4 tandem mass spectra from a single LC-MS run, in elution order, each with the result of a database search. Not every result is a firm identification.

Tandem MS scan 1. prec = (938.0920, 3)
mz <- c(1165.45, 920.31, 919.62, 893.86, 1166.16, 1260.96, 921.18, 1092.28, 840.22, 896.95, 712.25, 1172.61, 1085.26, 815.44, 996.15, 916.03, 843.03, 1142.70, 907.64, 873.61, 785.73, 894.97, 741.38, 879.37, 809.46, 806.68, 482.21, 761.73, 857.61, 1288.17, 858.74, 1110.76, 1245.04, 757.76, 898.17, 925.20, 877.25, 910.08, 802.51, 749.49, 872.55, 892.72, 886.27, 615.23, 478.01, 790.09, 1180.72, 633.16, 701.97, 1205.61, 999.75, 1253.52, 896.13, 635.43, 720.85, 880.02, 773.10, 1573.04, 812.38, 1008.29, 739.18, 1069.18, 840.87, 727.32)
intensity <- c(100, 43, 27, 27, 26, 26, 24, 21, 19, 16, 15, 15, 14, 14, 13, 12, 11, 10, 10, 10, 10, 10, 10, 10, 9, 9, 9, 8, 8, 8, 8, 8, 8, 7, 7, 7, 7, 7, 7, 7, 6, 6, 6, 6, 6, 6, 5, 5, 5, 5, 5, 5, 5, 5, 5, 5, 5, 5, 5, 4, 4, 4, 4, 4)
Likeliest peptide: no peptide assigned

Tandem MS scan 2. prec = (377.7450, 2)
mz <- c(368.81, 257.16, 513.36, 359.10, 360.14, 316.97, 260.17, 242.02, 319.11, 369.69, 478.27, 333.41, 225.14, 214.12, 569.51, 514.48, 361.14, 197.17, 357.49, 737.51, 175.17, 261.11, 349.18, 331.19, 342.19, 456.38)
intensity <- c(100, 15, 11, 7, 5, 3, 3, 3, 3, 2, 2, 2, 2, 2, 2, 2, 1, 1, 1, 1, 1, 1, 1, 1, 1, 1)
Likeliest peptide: QIPGVLK
Confidence: 40%
Close rivals: none in contention
Labelled peaks: 242.02 = b2; 257.16 = y5^2; 260.17 = y2; 359.10 = y3; 368.81 = precursor-H2O^2; 478.27 = b5-NH3; 513.36 = y5; 514.48 = y5 isotope

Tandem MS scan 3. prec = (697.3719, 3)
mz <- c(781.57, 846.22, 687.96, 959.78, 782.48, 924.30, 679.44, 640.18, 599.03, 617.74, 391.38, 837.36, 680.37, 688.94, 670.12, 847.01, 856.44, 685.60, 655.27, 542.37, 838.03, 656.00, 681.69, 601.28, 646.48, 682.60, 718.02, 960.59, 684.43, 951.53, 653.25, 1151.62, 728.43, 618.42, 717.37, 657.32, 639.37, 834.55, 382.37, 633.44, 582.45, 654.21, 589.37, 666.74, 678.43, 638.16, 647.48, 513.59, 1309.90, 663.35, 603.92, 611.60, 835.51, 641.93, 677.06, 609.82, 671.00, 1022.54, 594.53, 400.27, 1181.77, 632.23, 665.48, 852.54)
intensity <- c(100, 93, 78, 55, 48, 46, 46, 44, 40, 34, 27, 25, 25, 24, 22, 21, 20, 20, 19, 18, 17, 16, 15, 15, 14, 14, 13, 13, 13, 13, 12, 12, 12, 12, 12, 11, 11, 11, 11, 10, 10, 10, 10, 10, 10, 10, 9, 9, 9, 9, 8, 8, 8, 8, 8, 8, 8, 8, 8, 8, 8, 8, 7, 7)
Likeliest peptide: TAAGVQEAKPQDLPPTPLEK
Confidence: 90%
Close rivals: none in contention
Labelled peaks: 391.38 = y7^2; 400.27 = b5; 599.03 = b12^2; 617.74 = y11^2; 639.37 = b7-H2O; 640.18 = y18^3; 646.48 = b13-H2O^2; 655.27 = b13^2; 657.32 = b7; 684.43 = y6; 717.37 = y13^2; 728.43 = b8; 781.57 = y7; 782.48 = y7 isotope; 846.22 = y15^2; 856.44 = b9; 924.30 = y17^2; 959.78 = y18^2

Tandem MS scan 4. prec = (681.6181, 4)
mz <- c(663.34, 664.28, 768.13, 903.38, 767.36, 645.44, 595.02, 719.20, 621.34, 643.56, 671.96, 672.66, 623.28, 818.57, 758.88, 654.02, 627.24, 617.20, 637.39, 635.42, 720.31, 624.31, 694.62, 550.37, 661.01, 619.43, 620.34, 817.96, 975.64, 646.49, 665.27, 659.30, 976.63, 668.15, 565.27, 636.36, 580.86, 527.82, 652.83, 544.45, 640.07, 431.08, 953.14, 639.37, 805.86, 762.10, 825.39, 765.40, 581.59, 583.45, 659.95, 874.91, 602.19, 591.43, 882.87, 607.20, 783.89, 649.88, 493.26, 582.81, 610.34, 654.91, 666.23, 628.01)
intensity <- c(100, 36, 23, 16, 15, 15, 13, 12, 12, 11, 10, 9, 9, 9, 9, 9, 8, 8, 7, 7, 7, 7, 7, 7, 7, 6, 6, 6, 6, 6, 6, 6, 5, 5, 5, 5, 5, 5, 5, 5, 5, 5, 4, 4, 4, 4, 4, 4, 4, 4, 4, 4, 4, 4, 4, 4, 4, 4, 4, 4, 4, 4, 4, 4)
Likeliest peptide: none found

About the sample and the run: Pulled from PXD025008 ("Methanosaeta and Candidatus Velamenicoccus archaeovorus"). Conditions of this sample: run type: fraction series; organism: Methanosaeta and Candidatus Velamenicoccus archaeovorus (enrichment culture); material: cells; medium: methanogenic medium with limonene as carbon source; fraction: gel slice 01. The protease used was trypsin. Precursors were fragmented using CID; instrument: LTQ Orbitrap Velos. Low-resolution MS/MS; allow 0.5 m/z on fragment masses.